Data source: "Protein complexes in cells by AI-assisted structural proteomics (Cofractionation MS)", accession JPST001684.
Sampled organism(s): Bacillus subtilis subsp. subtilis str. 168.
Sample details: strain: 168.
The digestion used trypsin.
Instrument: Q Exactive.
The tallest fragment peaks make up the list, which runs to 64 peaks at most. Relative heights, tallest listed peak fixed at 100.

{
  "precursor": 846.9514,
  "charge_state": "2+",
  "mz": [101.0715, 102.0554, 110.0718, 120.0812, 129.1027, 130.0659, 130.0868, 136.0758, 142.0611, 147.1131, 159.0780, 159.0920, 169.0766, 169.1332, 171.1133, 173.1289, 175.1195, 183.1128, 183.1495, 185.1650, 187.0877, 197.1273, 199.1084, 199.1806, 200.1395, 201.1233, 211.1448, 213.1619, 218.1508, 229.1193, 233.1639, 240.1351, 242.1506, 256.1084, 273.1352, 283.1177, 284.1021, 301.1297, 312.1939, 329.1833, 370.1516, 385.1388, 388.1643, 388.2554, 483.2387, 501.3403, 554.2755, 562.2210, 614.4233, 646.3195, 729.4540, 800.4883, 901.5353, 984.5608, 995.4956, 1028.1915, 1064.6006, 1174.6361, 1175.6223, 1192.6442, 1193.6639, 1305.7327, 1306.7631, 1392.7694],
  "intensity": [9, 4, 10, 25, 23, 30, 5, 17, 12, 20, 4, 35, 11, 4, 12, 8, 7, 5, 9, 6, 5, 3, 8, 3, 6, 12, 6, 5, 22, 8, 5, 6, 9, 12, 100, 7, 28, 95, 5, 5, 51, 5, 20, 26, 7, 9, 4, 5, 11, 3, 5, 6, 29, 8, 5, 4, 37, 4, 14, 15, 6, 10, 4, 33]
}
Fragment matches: 147.1131: y1; 218.1508: y2; 388.2554: y4; 501.3403: y5; 614.4233: y6; 729.4540: y7; 800.4883: y8; 901.5353: y9; 1064.6006: y10; 1305.7327: y12; 1392.7694: y13; 301.1297: b2; 388.1643: b3; 129.1027: y1-H2O; 130.0868: y1-NH3; 200.1395: y2-H2O; 201.1233: y2-NH3; 1175.6223: y11-NH3; 283.1177: b2-H2O; 284.1021: b2-NH3; 370.1516: b3-H2O; 483.2387: b4-H2O; 273.1352: a2; 171.1133: int LG; 229.1193: int DL; 242.1506: int LQ; 329.1833: int SLQ; 101.0715: immonium Q; 136.0758: immonium Y; 159.0920: immonium W
Top candidate: NWSLQYTADLLGIAK
How sure: near certain, 99%
Modifications: none | Formula: C78H121N19O23 | Precursor mass error: -0.0 ppm | Explained intensity: 73% | Cleavages seen: 11 of 14 | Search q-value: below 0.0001 | From protein: HTH-type transcriptional regulator AnsR (ansR, Q07683) | Position in protein: 14-28 | Observed mass: 1691.888 Da